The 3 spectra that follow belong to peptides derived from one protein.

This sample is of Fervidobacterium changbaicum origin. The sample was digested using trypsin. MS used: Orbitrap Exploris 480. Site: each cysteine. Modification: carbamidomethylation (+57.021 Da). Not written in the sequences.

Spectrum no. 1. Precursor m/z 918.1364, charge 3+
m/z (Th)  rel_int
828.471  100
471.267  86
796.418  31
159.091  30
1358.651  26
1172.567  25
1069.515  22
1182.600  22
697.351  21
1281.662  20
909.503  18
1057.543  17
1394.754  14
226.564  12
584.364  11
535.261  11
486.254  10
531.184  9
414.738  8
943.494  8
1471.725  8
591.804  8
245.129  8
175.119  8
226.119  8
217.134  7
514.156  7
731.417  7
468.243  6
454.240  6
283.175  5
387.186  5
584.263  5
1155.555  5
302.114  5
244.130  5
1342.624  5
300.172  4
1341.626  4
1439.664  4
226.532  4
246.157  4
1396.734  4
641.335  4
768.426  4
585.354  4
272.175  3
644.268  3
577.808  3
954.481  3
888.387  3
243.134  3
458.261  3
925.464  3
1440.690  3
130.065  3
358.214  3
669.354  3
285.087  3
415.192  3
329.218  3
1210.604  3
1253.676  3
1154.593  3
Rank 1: VGSLEPGKDADIVIWDNDPFLPQAR, secure, 99%
Peak identities:
175.12 → y1
246.16 → y2
471.27 → y4
731.42 → y6
828.47 → y7
414.74 → y7^2
943.49 → y8
1057.54 → y9
1172.57 → y10
1358.65 → y11
1471.73 → y12
244.13 → b3
486.25 → b5
768.43 → b8
954.48 → b10
1069.52 → b11
535.26 → b11^2
1182.60 → b12
591.80 → b12^2
1281.66 → b13
641.34 → b13^2
1394.75 → b14
454.24 → y4-NH3
1155.56 → y10-NH3
1341.63 → y11-NH3
226.12 → b3-H2O
468.24 → b5-H2O
458.26 → a5
1253.68 → a13
217.13 → internal PF-CO
243.13 → internal LE
245.13 → internal PF
272.18 → internal IW-CO
283.18 → internal PGK
300.17 → internal IW
302.11 → internal WD
358.21 → internal PFL
387.19 → internal GSLE
531.18 → internal WDND
584.26 → internal PGKDAD
159.09 → Imm-W
1342.62 → y11-NH3+i

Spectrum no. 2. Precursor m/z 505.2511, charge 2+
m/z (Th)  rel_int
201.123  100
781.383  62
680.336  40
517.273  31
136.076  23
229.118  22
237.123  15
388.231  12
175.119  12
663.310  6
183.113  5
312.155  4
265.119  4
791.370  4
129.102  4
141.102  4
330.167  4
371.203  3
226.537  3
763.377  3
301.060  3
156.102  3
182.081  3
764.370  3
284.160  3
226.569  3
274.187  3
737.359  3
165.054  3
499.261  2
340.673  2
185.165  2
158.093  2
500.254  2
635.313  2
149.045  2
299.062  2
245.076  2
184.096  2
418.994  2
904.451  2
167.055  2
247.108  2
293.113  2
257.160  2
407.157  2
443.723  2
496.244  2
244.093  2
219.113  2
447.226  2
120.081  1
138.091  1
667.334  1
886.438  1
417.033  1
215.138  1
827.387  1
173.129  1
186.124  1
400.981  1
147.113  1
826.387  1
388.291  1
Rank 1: DLTYENVR, secure, 99%
Peak identities:
175.12 → y1
274.19 → y2
388.23 → y3
517.27 → y4
680.34 → y5
340.67 → y5^2
781.38 → y6
229.12 → b2
330.17 → b3
158.09 → y1-NH3
257.16 → y2-NH3
371.20 → y3-NH3
499.26 → y4-H2O
663.31 → y5-NH3
763.38 → y6-H2O
312.16 → b3-H2O
201.12 → a2
496.24 → parent-H2O^2
215.14 → internal LT
237.12 → internal TY-CO
244.09 → internal EN
247.11 → internal TY-H2O
265.12 → internal TY
293.11 → internal YE
407.16 → internal YEN
136.08 → Imm-Y

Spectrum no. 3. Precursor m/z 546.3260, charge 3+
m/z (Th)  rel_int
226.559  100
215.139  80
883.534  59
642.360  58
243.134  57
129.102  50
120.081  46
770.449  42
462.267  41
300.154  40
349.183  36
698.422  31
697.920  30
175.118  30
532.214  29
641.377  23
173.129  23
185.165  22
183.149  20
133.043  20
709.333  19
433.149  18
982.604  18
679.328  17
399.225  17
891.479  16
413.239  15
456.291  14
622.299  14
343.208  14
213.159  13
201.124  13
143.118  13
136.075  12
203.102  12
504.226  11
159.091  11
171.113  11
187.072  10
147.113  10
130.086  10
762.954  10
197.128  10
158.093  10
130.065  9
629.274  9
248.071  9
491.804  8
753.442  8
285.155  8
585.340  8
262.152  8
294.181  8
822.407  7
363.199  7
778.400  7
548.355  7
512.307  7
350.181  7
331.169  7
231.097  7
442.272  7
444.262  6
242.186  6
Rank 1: LEIGELVLKGEIPAR, secure, 99%
Peak identities:
175.12 → y1
343.21 → y3
456.29 → y4
585.34 → y5
642.36 → y6
770.45 → y7
883.53 → y8
442.27 → y8^2
982.60 → y9
491.80 → y9^2
548.36 → y10^2
641.38 → y12^2
697.92 → y13^2
243.13 → b2
413.24 → b4
158.09 → y1-NH3
753.44 → y14-H2O^2
215.14 → a2
300.15 → internal EIG
399.23 → internal GELV
698.42 → y13^2+i

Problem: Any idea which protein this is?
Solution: Amidohydrolase (CBS1_09760, A0ABX5QU55).

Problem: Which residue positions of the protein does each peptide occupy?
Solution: LEIGELVLKGEIPAR (207-221), DLTYENVR (281-288), VGSLEPGKDADIVIWDNDPFLPQAR (346-370).

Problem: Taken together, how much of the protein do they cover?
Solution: The protein has 395 residues and they cover 48 of them (12%).